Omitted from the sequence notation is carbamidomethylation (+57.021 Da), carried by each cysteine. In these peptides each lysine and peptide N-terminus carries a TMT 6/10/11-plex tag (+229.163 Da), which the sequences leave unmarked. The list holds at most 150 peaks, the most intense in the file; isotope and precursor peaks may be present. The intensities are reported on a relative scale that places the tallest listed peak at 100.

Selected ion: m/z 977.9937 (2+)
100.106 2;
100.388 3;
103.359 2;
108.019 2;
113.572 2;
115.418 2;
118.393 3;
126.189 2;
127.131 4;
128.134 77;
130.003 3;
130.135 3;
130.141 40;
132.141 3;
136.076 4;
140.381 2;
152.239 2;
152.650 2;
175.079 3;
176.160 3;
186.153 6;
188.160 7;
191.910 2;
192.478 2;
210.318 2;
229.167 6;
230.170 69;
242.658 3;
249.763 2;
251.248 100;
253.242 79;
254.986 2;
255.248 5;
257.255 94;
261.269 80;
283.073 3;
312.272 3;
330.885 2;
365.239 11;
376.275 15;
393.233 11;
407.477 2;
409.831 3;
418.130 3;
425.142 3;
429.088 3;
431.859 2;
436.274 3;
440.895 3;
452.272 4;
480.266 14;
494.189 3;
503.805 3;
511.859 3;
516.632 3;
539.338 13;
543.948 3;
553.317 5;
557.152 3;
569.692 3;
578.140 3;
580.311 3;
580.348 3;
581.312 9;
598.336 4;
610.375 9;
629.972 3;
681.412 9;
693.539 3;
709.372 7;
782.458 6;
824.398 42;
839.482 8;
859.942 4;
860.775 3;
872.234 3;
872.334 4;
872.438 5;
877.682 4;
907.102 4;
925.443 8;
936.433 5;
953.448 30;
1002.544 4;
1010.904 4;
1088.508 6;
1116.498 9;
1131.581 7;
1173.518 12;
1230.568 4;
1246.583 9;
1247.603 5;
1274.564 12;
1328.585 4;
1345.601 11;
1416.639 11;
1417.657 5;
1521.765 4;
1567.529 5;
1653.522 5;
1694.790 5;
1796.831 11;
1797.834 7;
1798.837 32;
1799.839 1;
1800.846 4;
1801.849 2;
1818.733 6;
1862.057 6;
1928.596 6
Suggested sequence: YSTQDEYGTAAYK (99%)
PTMs: only the fixed ones | Molecular formula: C82[13C]8H133N17[15N]2O29 | Mass error: +0.1 ppm | Matched intensity: 43% | Bond coverage: 12 of 12 | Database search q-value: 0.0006 | Observed mass: 1953.973 Da | Residues whose order the peaks leave open: none
Assignments:
mz,ion
127.131,reporter ion
128.134,reporter ion
130.135,reporter ion
130.141,reporter ion
136.076,immonium Y
230.170,cleaved tag
365.239,a1+
376.275,y1+
393.233,b1+
452.272,a2+
480.266,b2+
539.338,y2+
553.317,a3+
581.312,b3+
610.375,y3+
681.412,y4+
709.372,b4+
782.458,y5+
824.398,b5+
839.482,y6+
925.443,a6+
953.448,b6+
1002.544,y7+
1088.508,a7+
1116.498,b7+
1131.581,y8+
1173.518,b8+
1246.583,a9+
1274.564,b9+
1328.585,b10-NH3+
1345.601,b10+
1416.639,b11+

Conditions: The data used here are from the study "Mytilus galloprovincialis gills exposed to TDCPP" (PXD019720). The material is from Mytilus galloprovincialis. Sample conditions: run type: fraction series; material: gills; mixed conditions: control, solvent control (acetone) and TDCPP 10 µg/L at 7 and 28 days; extract: high pH reversed-phase peptide fraction; fraction: fraction 3. The protease here was trypsin. Instrument used: LTQ Orbitrap Elite.